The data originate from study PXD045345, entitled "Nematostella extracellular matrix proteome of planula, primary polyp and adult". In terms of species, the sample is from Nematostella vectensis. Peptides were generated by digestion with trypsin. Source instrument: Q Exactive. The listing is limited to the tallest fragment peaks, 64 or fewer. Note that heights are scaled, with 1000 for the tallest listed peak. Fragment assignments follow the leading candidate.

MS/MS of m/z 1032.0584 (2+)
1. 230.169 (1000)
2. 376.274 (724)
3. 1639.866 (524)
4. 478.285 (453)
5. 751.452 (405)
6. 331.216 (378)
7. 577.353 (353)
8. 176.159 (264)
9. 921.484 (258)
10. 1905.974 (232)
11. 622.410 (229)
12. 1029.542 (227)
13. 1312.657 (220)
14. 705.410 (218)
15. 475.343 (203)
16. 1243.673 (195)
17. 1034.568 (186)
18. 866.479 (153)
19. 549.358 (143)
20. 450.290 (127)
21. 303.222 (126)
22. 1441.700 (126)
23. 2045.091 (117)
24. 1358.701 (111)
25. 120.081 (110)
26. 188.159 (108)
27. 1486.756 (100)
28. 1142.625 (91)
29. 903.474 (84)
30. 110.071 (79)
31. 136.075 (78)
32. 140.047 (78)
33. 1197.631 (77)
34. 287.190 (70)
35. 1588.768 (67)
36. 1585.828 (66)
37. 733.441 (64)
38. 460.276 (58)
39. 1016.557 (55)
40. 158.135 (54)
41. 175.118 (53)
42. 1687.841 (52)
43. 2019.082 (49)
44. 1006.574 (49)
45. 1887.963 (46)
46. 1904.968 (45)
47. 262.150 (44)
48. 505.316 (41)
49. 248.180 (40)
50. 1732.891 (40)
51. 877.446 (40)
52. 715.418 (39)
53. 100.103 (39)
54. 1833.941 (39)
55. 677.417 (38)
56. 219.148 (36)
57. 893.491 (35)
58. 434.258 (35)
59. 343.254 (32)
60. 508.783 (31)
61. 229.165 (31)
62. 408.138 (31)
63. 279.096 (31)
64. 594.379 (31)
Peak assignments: 230.169 = tag ion | 376.274 = y1 | 478.285 = b2 | 751.452 = y4 | 331.216 = b1 | 577.353 = b3 | 921.484 = b6 | 622.410 = y3 | 1029.542 = y6 | 1312.657 = b9 | 705.410 = b4 | 475.343 = y2 | 1243.673 = y8 | 1034.568 = b7 | 866.479 = y5 | 549.358 = a3 | 450.290 = a2 | 303.222 = a1 | 1441.700 = b10 | 1358.701 = y9 | 120.081 = Imm-F | 1486.756 = y10 | 1142.625 = y7 | 903.474 = b6-H2O | 136.075 = Imm-Y | 1197.631 = b8 | 1588.768 = b11 | 1585.828 = y11 | 733.441 = y4-H2O | 460.276 = b2-H2O | 1016.557 = b7-H2O | 1687.841 = b12 | 1006.574 = a7 | 1732.891 = y12 | 677.417 = a4 | 893.491 = a6 | 408.138 = YDE internal | 279.096 = YD internal
Best candidate: [+229.1629]-TFVQDTIYDEFVK[+229.1629]
Match confidence: 99%
Mods: a TMT 6/10/11-plex tag on the N-terminus and a TMT 6/10/11-plex tag on K13
Molecular formula: C91[13C]8H149N17[15N]2O28
Theoretical neutral mass: 2062.1029 Da
Precursor mass error: -0.3 ppm
Share of listed intensity explained: 76%
Bonds covered: 12 of 12
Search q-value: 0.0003
Neutral mass: 2062.102 Da
Stretches of unproven order: none